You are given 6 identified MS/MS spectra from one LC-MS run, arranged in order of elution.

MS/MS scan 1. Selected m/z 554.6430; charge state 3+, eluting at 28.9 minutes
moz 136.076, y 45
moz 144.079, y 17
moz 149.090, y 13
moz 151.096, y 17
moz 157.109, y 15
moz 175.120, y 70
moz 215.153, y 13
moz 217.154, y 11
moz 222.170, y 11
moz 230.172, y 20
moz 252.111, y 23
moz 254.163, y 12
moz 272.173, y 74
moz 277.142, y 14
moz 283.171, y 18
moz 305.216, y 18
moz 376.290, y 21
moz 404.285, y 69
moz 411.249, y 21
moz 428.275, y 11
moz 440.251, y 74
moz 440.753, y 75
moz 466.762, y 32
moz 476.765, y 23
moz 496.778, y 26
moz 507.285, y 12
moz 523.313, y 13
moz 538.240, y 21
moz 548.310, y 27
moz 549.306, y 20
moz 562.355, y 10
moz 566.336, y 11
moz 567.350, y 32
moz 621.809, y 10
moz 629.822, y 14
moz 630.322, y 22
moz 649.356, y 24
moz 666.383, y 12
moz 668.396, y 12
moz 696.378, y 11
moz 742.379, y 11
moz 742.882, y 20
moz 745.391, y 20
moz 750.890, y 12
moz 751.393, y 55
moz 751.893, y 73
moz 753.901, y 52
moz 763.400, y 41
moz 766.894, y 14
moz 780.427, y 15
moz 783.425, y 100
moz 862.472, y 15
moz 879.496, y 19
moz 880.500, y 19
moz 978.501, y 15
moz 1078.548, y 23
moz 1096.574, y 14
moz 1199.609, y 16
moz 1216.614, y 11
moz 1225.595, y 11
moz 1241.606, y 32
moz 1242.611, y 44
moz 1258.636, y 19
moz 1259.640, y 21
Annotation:
imm Y	136.08
y1-H2O	157.11
y1	175.12
y2-H2O	254.16
y2	272.17
y4^2	283.17
cleaved tag	305.22
a1	376.29
b1	404.29
y3-NH3	411.25
y3	428.28
y7^2	440.25
y7^2 13C	440.75
y4-NH3	548.31
b2	567.35
y10^2	629.82
y5-NH3	649.36
y5	666.38
b3	668.40
y6-NH3	763.40
y6	780.43
b4	783.43
y7-NH3	862.47
y7	879.50
y7 13C	880.50
y9-NH3	1078.55
y10-NH3	1241.61
y10-NH3 13C	1242.61
y10	1258.64
y10 13C	1259.64
Best candidate: (tmtpro)-VYTDVNTHRPR 0.99
Molecular formula: C66[13C]7H117N21[15N]2O21

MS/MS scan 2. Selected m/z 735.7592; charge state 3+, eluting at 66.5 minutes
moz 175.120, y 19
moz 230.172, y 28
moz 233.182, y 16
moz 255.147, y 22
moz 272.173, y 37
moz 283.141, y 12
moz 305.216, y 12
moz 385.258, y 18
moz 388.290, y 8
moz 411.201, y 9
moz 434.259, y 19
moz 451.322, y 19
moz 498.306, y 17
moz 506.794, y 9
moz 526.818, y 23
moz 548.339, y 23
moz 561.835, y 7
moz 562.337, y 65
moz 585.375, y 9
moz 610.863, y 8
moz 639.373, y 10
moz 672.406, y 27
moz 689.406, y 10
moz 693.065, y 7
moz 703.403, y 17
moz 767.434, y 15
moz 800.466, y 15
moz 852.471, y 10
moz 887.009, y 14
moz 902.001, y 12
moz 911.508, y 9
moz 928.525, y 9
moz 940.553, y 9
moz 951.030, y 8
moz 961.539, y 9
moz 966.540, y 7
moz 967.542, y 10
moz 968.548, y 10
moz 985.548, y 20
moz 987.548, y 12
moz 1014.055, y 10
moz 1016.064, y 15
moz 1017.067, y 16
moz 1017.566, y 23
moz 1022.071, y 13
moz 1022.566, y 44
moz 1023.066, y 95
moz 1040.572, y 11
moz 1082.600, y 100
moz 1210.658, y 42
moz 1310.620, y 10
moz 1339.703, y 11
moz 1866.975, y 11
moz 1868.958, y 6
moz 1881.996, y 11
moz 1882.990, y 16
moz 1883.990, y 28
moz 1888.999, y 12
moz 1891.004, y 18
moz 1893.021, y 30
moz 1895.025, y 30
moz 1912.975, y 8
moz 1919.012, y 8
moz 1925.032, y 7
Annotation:
y1	175.12
y2-NH3	255.15
y2	272.17
internal PGQ	283.14
cleaved tag	305.22
y3	385.26
internal PGQQ	411.20
b1	434.26
b3^2	498.31
b4^2	526.82
b5^2	562.34
y5	585.38
b6^2	610.86
b7^2	639.37
y6	672.41
b8^2	703.40
b9^2	767.43
y7	800.47
b11-H2O^2	852.47
b12-H2O^2	902.00
y8	928.53
b13^2	967.54
y9	985.55
y10	1082.60
y12	1210.66
y13	1339.70
Best candidate: (tmtpro)-EK(tmtpro)EGAPGQQSTVLPR 0.99
Molecular formula: C83[13C]14H163N23[15N]4O30

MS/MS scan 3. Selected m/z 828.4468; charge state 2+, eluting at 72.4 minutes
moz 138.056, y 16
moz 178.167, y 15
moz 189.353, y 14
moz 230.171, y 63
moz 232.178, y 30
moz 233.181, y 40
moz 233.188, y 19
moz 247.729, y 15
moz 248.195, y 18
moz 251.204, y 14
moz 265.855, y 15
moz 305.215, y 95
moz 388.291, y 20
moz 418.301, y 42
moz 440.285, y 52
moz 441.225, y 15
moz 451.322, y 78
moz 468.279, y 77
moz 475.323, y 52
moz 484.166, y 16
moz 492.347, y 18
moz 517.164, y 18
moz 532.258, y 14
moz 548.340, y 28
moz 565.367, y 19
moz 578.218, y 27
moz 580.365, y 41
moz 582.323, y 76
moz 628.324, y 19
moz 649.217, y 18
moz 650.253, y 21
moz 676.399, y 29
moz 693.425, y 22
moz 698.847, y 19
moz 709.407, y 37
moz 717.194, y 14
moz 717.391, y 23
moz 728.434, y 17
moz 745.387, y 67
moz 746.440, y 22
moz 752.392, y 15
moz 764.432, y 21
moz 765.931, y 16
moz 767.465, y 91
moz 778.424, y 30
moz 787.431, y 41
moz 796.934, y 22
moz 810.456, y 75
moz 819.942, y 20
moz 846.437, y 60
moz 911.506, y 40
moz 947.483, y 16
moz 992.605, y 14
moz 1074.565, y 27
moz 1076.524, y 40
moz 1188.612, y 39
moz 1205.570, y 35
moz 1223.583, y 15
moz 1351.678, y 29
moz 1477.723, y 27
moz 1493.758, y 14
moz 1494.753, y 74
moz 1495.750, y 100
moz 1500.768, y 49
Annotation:
cleaved tag	305.22
a1	440.29
y1	451.32
b1	468.28
y2	580.37
b2	582.32
y3	709.41
a3	717.39
b3	745.39
y4	810.46
b4	846.44
y5	911.51
b5	947.48
y6	1074.57
b6	1076.52
y7	1188.61
b7	1205.57
Best candidate: (tmtpro)-YNYTTEEK(tmtpro) 0.99
Molecular formula: C62[13C]14H116N12[15N]4O24

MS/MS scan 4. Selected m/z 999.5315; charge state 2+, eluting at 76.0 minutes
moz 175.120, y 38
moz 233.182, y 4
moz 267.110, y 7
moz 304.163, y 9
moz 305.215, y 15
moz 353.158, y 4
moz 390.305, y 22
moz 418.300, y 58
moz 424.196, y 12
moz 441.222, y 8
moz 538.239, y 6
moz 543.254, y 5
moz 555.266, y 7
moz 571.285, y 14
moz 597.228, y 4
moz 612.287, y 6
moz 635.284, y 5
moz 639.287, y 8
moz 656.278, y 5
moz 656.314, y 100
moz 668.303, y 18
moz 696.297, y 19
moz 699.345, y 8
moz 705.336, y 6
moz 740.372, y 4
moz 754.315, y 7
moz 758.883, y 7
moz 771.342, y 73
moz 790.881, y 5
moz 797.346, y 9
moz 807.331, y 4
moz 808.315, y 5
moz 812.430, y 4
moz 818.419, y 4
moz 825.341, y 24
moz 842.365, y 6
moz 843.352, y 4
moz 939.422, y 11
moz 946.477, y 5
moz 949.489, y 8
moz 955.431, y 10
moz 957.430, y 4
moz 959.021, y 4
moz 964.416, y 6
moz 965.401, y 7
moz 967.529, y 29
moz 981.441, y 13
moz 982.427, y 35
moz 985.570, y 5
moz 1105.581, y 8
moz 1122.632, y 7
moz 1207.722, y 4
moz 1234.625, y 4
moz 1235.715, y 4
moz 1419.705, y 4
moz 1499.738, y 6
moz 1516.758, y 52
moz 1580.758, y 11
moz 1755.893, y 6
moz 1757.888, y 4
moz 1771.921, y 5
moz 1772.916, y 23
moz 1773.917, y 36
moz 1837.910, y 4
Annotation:
y1	175.12
y2	304.16
cleaved tag	305.22
a1	390.31
b1	418.30
y5-CH4SO	571.29
y5	635.28
y6-CH4SO	699.35
y12-NH3^2	705.34
y14-CH4SO^2	758.88
y14^2	790.88
y7-CH4SO	812.43
y8-CH4SO	949.49
precursor-CH4SO^2	967.53
b7	985.57
y10-CH4SO	1105.58
b8	1122.63
a9	1207.72
y11-CH4SO	1234.63
b9	1235.72
y13-CH4SO	1419.71
y14-CH4SO	1516.76
y14	1580.76
Best candidate: (tmtpro)-LPGQEGVHIQPM(ox)SER 0.99
Molecular formula: C79[13C]7H141N23[15N]2O27S

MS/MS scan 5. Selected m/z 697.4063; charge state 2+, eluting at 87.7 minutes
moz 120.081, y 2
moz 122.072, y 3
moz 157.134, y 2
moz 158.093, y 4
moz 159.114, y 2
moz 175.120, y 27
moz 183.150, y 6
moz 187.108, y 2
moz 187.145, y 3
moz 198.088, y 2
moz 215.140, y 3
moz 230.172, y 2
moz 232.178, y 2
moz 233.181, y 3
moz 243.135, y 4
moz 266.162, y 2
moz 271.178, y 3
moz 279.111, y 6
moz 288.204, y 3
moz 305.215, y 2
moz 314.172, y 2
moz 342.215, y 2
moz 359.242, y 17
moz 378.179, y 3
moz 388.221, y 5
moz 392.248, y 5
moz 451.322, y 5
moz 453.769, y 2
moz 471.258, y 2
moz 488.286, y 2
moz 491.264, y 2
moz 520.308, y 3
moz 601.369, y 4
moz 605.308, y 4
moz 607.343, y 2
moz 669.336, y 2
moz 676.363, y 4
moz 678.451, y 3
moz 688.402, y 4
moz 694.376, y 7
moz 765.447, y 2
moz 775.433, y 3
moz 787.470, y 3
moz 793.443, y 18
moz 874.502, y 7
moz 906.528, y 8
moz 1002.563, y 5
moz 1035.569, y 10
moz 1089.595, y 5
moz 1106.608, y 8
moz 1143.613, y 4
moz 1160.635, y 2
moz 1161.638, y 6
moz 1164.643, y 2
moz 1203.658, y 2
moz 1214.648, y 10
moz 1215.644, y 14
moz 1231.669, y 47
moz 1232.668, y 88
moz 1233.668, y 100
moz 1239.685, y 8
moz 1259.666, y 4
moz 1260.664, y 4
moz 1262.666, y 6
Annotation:
y1-NH3	158.09
y1	175.12
y2-NH3	271.18
y2	288.20
cleaved tag	305.22
internal LEA	314.17
y3-NH3	342.22
y3	359.24
b1	392.25
y4-NH3	471.26
y4	488.29
b2	520.31
y5	601.37
b3	607.34
b4-H2O	676.36
precursor-H2O^2	688.40
b4	694.38
a5	765.45
b5-H2O	775.43
y7	787.47
b5	793.44
y8	874.50
b6	906.53
y9	1002.56
b7	1035.57
b8	1106.61
Best candidate: (tmtpro)-SQSSVLEAIR 0.99
Molecular formula: C53[13C]7H105N15[15N]2O20

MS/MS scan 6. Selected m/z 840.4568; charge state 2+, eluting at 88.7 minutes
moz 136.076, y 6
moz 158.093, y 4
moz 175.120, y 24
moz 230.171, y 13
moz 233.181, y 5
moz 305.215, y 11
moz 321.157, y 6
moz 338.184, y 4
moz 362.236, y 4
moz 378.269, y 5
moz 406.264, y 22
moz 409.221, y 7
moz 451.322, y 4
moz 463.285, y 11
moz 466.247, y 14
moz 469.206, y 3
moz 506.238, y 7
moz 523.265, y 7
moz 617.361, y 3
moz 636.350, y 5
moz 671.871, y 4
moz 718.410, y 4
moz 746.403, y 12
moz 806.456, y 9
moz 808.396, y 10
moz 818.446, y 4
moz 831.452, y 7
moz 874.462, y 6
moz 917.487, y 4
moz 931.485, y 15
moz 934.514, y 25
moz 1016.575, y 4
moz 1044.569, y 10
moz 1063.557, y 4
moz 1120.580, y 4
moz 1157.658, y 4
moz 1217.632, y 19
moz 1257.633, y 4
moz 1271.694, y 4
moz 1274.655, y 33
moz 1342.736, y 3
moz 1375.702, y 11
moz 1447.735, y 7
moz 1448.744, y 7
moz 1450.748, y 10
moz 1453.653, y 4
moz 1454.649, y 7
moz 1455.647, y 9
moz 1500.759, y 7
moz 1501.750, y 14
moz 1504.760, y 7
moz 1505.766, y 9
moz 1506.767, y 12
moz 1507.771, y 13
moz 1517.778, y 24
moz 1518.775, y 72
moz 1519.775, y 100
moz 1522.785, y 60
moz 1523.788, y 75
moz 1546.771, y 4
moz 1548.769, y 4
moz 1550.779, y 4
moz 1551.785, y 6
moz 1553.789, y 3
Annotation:
imm Y	136.08
y1-NH3	158.09
y1	175.12
cleaved tag	305.22
y2-NH3	321.16
y2	338.18
a1	378.27
b1	406.26
y3	409.22
b2	463.29
internal PGEQG	469.21
y4-NH3	506.24
y4	523.27
b4	617.36
y5	636.35
a5	718.41
b5	746.40
y7	806.46
precursor-H2O^2	831.45
b6	874.46
y8-NH3	917.49
b7	931.49
y8	934.51
a8	1016.58
b8	1044.57
y9	1063.56
y10	1120.58
b9	1157.66
y11	1217.63
y12-NH3	1257.63
b10	1271.69
y12	1274.66
b11	1342.74
Best candidate: (tmtpro)-TGPGEQGLLNAYR 0.99
Molecular formula: C67[13C]7H119N19[15N]2O23

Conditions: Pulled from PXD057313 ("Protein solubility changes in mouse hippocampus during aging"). Species of origin: Mus musculus. Sample conditions: run type: fraction series; material: hippocampus; fraction: 40. Protein cleavage by trypsin. How were the spectra acquired? On Orbitrap Exploris 480, using HCD.